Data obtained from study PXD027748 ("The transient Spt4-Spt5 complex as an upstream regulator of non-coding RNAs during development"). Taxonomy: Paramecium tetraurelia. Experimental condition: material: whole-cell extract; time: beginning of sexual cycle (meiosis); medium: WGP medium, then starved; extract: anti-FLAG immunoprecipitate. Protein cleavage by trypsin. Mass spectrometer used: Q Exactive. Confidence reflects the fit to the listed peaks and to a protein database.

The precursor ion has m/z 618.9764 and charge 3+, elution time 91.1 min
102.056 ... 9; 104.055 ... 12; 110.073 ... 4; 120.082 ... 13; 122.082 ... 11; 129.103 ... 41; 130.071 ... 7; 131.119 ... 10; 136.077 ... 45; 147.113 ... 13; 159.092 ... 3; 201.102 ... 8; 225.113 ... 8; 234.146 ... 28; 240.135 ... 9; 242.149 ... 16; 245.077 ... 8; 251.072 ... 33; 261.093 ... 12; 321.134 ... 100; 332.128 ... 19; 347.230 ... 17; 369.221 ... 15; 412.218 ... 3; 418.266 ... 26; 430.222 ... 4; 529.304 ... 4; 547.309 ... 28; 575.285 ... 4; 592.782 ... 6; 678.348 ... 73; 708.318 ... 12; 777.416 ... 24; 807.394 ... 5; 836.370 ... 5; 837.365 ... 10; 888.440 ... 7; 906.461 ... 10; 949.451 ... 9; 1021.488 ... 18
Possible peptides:
  IQKEATYDEVMEALSK, probability 99%
Mods: none
Chemical formula: C80H131N19O29S
Intensity explained: 62%
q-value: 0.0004
Observed mass: 1853.907 Da
Residues the ladder does not order: I1-Q2, K3-T6
Fragment matches:
| m/z | ion |
|---|---|
| 102.056 | imm(E) |
| 104.055 | imm(M) |
| 129.103 | y1-H2O |
| 136.077 | imm(Y) |
| 147.113 | y1 |
| 234.146 | y2 |
| 242.149 | b2 |
| 245.077 | internal-DE |
| 261.093 | internal-ME |
| 332.128 | internal-MEA |
| 347.230 | y3 |
| 418.266 | y4 |
| 529.304 | y5-H2O |
| 547.309 | y5 |
| 592.782 | y10^2 |
| 678.348 | y6 |
| 777.416 | y7 |
| 807.394 | y14^2 |
| 888.440 | y8-H2O |
| 906.461 | y8 |
| 949.451 | b8 |
| 1021.488 | y9 |